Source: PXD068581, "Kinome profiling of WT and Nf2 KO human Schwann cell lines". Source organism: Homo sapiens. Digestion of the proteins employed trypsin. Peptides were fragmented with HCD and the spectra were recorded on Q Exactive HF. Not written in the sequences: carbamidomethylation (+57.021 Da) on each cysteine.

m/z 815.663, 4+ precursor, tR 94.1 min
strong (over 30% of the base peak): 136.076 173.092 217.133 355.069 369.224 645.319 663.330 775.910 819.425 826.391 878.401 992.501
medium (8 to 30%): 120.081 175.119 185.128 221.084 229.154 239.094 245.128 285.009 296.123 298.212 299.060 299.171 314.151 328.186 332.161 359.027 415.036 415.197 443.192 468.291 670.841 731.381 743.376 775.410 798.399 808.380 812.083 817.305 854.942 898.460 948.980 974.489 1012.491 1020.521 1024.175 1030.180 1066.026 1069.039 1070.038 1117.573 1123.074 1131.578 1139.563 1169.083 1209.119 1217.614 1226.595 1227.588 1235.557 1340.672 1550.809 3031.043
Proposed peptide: LAAELYRESPFSTSASPLLSGSQHFDVPPR
Conf.: 60%
Measured neutral mass: 3258.623 Da
Fragment matches:
120.081 → imm(F)
136.076 → imm(Y)
175.119 → y1
185.128 → b2
369.224 → y3
468.291 → y4
775.410 → y14++
1139.563 → y10
1226.595 → y11